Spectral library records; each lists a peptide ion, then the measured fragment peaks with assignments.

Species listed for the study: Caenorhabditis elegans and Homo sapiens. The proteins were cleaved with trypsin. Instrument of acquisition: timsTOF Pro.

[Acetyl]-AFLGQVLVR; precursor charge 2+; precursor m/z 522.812
233.129 2 a2
261.128 5 b2
274.186 1 y2
285.156 1 GQV internal
299.179 5
367.231 1
374.204 3 b3
380.227 2
387.273 6 y3
466.300 1
486.341 9 y4
487.802 1
493.298 1
559.287 4 b5
597.374 4 y5-NH3
614.399 13 y5
630.358 2
654.392 6 y6-NH3
671.418 100 y6
713.448 3
767.480 1 y7-NH3
784.502 88 y7
795.478 1
914.512 1
931.557 9 y8
941.564 4
Confidence: very likely